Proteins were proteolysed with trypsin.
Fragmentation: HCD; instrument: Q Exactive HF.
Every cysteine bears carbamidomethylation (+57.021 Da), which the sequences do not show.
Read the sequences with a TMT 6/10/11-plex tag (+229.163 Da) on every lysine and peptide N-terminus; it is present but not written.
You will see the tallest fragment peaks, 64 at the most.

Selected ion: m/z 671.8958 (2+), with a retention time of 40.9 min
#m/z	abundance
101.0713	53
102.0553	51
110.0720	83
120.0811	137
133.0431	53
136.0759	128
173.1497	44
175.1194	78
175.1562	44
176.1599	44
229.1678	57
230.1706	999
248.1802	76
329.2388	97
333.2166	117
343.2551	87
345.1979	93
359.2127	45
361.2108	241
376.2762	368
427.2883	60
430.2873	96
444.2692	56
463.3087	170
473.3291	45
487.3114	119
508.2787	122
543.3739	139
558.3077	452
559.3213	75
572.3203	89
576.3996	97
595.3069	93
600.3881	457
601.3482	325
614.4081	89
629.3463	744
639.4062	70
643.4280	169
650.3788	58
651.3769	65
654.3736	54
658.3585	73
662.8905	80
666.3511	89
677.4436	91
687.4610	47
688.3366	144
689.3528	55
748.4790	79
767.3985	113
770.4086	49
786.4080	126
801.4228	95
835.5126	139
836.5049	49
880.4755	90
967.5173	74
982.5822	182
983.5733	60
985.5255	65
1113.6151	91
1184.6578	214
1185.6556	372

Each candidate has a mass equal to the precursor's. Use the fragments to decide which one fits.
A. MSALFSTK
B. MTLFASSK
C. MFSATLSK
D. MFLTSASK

MFSATLSK, candidate C.

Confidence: 99%
Matched peaks:
230.1706 tag ion
376.2762 y1
361.2108 b1
982.5822 y7
463.3087 y2
835.5126 y6
120.0811 immonium F
508.2787 b2
333.2166 a1
767.3985 b5
576.3996 y3
595.3069 b3
677.4436 y4
880.4755 b6
666.3511 b4
662.8905 p-18^2
748.4790 y5
967.5173 b7